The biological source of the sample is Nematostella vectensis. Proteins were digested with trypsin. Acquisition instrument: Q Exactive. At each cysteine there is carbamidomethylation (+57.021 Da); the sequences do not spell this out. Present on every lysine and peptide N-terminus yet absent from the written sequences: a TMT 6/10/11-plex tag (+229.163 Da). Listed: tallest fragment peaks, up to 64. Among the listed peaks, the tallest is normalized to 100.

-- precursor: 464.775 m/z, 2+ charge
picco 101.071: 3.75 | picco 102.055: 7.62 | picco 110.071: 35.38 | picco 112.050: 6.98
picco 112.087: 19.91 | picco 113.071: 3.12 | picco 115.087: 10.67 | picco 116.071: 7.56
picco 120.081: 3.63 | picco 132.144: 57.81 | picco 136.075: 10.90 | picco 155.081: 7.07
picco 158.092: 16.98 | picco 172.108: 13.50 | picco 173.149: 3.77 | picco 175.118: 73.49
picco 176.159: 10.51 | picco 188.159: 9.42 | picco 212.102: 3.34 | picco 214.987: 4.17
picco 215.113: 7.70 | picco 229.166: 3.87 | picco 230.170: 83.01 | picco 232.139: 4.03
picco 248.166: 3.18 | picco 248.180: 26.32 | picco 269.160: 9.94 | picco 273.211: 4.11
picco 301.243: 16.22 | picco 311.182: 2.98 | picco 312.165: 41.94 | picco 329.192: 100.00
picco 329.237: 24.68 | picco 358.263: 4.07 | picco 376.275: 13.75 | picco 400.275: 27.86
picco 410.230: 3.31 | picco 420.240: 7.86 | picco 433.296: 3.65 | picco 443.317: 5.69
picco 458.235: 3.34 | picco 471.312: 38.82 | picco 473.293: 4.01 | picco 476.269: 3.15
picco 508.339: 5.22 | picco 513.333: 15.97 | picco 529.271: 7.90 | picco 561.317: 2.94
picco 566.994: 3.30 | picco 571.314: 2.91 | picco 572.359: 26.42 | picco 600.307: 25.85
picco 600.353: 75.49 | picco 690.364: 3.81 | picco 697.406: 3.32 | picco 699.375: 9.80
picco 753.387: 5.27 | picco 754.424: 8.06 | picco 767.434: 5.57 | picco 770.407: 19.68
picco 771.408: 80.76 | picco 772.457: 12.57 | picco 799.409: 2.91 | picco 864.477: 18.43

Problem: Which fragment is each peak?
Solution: y1 175.118, y2 232.139, y3 329.192, y4 458.235, y5 529.271, y6 600.307, b1 329.237, b2 400.275, b3 471.312, b4 600.353, b5 697.406, b6 754.424, y1-NH3 158.092, y2-NH3 215.113, y3-H2O 311.182, y3-NH3 312.165, a1 301.243, a3 443.317, a4 572.359, internal PG 155.081, imm(E) 102.055, imm(R-NH3) 112.087, tag ion 230.170

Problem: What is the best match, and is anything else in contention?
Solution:
  VAAEPGR (99%)